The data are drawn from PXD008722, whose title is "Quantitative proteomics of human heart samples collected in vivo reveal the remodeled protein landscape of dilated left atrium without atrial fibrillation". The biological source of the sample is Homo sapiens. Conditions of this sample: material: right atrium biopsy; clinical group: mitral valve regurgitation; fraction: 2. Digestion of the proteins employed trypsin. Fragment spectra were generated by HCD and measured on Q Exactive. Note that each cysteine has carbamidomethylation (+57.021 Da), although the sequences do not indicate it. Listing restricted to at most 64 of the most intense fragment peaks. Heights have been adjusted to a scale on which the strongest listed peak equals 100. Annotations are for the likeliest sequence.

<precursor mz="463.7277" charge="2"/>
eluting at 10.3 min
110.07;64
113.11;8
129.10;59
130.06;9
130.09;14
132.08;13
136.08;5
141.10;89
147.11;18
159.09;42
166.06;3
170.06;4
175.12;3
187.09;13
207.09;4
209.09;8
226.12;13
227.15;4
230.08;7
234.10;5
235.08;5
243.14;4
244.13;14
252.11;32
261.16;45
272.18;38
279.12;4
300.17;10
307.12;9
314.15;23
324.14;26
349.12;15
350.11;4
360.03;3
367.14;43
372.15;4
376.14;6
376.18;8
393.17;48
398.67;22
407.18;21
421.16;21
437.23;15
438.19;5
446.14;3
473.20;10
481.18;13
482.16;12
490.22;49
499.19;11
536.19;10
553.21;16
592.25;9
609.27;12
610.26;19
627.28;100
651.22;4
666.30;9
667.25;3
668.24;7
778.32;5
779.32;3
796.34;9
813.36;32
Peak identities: y1+ (147.11), y2+ (261.16), y3+ (376.18), y4+ (490.22), y5+ (627.28), y5++ (314.15), y6+ (813.36), y6++ (407.18), b2+ (300.17), b3+ (437.23), b5+ (666.30), y1-H2O+ (129.10), y1-NH3+ (130.09), y2-H2O+ (243.14), y2-NH3+ (244.13), y4-NH3+ (473.20), y5-H2O+ (609.27), y5-NH3+ (610.26), y6-NH3+ (796.34), y6-NH3++ (398.67), a2+ (272.18), ND internal (230.08), HN internal (252.11), WH internal (324.14), HND internal (367.14), WHN internal (438.19), HNDN internal (481.18), WHND internal (553.21), H immonium (110.07), W immonium (159.09)
Possible peptides:
1. IWHNDNK	99%
Monoisotopic mass: 925.4406 Da; Backbone bonds with an ion: 6 of 6; Peptide ends: one end was not made by the enzyme; Order taken from the database: none